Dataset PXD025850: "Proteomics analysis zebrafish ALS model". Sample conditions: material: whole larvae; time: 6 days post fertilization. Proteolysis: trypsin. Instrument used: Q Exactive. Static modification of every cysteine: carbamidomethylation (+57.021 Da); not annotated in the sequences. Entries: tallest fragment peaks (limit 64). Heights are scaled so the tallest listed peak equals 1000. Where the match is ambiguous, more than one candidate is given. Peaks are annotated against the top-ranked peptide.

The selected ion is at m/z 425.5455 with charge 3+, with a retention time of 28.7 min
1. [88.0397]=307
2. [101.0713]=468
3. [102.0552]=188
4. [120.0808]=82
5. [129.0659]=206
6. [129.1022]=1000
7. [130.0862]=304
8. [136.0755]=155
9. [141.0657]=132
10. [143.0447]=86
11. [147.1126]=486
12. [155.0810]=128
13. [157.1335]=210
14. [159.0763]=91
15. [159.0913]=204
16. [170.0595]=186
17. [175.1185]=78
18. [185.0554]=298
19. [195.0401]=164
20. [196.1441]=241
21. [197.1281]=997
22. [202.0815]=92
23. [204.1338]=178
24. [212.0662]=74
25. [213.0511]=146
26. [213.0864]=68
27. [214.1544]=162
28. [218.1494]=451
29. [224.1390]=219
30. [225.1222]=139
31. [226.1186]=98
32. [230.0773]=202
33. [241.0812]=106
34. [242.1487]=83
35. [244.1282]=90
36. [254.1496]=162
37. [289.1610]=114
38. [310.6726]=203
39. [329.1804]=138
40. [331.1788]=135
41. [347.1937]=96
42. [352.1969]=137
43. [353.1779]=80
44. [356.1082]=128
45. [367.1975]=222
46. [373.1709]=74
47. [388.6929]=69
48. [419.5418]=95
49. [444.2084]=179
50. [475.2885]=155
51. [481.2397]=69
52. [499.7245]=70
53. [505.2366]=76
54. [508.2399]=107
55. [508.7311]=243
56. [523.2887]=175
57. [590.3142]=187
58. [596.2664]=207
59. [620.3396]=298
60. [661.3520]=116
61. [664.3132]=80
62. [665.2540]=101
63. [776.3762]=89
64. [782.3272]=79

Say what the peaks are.
y1 147.1126
y2 218.1494
y3 347.1937
y4 475.2885
y5 590.3142
y6 661.3520
y6++ 331.1788
y7 776.3762
y7++ 388.6929
b2 242.1487
y1-H2O 129.1022
y1-NH3 130.0862
y3-H2O 329.1804
y8-H2O++ 444.2084
y9-H2O++ 508.2399
y9-NH3++ 508.7311
b2-H2O 224.1390
b2-NH3 225.1222
b3-H2O 352.1969
b3-NH3 353.1779
b4-H2O 481.2397
b5-H2O 596.2664
b7-H2O 782.3272
a1 101.0713
a2 214.1544
precursor-H2O+++ 419.5418
int DKE 373.1709
D immonium 88.0397
E immonium 102.0552

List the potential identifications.
QLQEDADKEAK, 0.99